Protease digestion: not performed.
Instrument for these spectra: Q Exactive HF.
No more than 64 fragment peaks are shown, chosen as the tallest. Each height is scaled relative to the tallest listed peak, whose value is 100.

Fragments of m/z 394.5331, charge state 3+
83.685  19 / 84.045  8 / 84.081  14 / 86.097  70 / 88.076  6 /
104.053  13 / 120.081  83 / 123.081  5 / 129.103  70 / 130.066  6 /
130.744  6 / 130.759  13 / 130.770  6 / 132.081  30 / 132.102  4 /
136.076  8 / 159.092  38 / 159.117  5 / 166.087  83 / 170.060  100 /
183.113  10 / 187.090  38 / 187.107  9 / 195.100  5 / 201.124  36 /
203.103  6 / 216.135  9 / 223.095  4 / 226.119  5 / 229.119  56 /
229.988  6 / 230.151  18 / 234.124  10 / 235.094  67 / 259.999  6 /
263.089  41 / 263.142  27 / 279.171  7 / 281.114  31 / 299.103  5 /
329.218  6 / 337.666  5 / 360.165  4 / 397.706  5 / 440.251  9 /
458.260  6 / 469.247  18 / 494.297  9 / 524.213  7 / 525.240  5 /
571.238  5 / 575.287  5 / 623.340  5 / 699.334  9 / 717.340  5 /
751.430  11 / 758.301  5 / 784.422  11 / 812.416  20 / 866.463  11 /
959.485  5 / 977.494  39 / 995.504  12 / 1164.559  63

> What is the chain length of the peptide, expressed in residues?
Residues: 9.

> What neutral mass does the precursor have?
That works out to 1180.577 Da: (m/z − 1.00728) × 3.

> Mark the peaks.
166.09 = y1; 279.17 = y2; 494.30 = y4; 623.34 = y5; 751.43 = y6; 866.46 = y7; 995.50 = y8; 977.49 = y8-18; 758.30 = b6-17; 329.22 = internal SKI; 458.26 = internal ESKI; 84.05 = imm(E-18); 84.08 = imm(K-17); 86.10 = imm(L/I); 120.08 = imm(F); 159.09 = imm(W)

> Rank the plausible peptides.
WEDKESKIF, probability 99%

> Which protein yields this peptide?
Transcription factor ETV6 (ETV6, P41212), residues 360 to 368.

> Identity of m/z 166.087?
m/z 166.087 = y1; the last residue (F), charge 1+.

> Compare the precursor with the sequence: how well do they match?
From the calculated m/z, 394.5328, an error of +0.9 ppm follows.

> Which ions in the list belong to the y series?
y1, y2, y4, y5, y6, y7 and y8.